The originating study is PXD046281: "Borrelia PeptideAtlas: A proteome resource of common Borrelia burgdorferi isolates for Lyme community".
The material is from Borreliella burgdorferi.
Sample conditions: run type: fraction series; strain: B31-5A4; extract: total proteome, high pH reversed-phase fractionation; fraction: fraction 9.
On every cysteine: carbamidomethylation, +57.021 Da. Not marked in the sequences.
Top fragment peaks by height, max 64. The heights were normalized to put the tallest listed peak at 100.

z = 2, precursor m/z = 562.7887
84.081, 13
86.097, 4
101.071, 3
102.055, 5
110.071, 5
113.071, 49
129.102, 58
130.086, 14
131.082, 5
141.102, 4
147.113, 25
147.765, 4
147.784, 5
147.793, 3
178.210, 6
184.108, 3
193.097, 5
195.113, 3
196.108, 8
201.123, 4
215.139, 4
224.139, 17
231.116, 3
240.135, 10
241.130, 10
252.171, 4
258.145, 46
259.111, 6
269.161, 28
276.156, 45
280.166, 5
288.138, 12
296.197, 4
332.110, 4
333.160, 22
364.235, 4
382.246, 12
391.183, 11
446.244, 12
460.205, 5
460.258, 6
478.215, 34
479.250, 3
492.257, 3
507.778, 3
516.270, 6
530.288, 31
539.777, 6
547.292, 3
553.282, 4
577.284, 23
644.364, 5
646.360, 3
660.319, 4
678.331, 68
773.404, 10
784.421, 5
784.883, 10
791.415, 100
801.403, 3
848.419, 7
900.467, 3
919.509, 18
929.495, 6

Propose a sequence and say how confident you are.
[+42.0106]-YKIN[+0.9840]MRIGS
Confidence: highly likely

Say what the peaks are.
Imm-K-NH3 at 84.081, Imm-L/I at 86.097, y_3-H2O at 258.145, y_3 at 276.156, y_8(2+) at 460.258, int(IN[+0.9840]MR) at 516.270, y_6-H2O at 660.319, y_6 at 678.331, y_7-H2O at 773.404, y_7 at 791.415, y_8 at 919.509

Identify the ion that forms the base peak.
Peak m/z 791.415 -> y_7: the last 7 residues (INMRIGS), charge 1+.

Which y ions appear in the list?
y3, y6, y7 and y8.